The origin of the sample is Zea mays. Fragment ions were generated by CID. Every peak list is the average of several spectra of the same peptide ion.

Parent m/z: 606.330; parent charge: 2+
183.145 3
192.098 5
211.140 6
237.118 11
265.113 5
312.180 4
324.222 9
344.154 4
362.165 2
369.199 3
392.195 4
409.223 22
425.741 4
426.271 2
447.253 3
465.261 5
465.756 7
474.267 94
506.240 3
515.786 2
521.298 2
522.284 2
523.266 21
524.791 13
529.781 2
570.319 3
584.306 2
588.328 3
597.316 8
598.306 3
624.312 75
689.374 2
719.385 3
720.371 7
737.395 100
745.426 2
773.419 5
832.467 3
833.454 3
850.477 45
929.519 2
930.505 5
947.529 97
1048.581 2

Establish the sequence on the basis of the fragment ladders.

The neutral mass is 1210.645 Da for the 2+ precursor at m/z 606.330.

y series (read from the C-terminus; start 19.018, water plus a proton):
y? 409.223: +390.205 = an unresolved gap
y? 523.266: +114.043 = N
y? 624.312: +101.046 = T
y? 737.395: +113.083 = L/I
y? 850.477: +113.082 = L/I
y? 947.529: +97.052 = P
y? 1048.581: +101.052 = T
The last y ion falls 163.07 short of MH+, which corresponds to Y

Stepping through the b ions from the N-terminus, beginning from a proton (1.007):
b2 265.113: +264.106 = maybe T + Y; order not shown
b3 362.165: +97.052 = P
b5 588.328: +226.163 = a gap consistent with L/I + L/I
b6 689.374: +101.046 = T

Reading, N- to C-terminus: YTPLLTN[gap 390.205] (unresolved stretches are given as masses). L stands for leucine or isoleucine, which have the same mass.

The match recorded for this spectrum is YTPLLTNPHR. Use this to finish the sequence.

390.205 = PHR (calculated 390.213)
Calculated mass 1210.646 Da; observed 1210.645 Da.

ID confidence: 99%
Marked peaks:
y6 737.40
y8 947.53
y8²⁺ 474.27
y5 624.31
y7 850.48
y3 409.22
y4 523.27
y9²⁺ 524.79
a2 237.12
internal-PLL 324.22
precursor-H2O²⁺ 597.32
y8-NH3²⁺ 465.76
y6-NH3 720.37
internal-PL 211.14
y8-NH3 930.51
b2 265.11
y8-H2O²⁺ 465.26
y7²⁺ 425.74
y3-NH3 392.20
b3-H2O 344.15
y6-H2O 719.39
internal-PL-CO 183.15
b5 588.33
b5-H2O 570.32
y7-H2O 832.47
y4-NH3 506.24
y6²⁺ 369.20
y7-NH3 833.45
y9-H2O²⁺ 515.79
b3 362.17
y9 1048.58
y8-H2O 929.52
b6 689.37